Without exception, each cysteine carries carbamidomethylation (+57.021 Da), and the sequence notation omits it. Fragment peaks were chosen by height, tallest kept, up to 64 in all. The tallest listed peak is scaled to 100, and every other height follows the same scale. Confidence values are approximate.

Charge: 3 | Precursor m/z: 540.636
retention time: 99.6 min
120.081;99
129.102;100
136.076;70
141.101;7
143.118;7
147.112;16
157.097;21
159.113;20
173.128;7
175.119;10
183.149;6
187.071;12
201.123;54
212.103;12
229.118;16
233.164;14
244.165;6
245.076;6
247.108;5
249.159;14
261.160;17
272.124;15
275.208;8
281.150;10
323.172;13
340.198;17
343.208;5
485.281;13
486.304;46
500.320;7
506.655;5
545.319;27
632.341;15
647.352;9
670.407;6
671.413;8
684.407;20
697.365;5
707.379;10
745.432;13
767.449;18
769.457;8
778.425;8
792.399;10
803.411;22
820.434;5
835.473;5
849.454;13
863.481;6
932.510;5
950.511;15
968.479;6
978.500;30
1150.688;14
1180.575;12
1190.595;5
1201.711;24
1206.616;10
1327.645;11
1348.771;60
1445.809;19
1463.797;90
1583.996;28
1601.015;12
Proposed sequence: (+43.01)-LDFLRPYSVPNKK
Posterior probability: 0.85
Alternatives: none found
Modified residues: carbamylation on the N-terminus
Chemical formula: C75H118N20O20
Theoretical neutral mass: 1618.8831 Da
Intensity explained: 51%
Bonds covered: 8 of 12
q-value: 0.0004
Source protein: Proteasome subunit beta type-7 (Psmb7, Q9JHW0)
Residues: 226-238
Observed mass: 1618.886 Da
Fragment matches:
- 120.081: imm. F
- 129.102: a1
- 136.076: imm. Y
- 147.112: y1
- 157.097: b1
- 212.103: int(PN)
- 233.164: int(FL-CO)
- 261.160: int(FL)
- 272.124: b2
- 275.208: y2
- 340.198: int(PNK)
- 486.304: y4
- 835.473: y7
- 932.510: y8
- 1201.711: y10
- 1348.771: y11
- 1463.797: y12

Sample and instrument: Species sampled: Rattus norvegicus. Protein digestion was performed with trypsin. For these measurements the instrument was Q Exactive.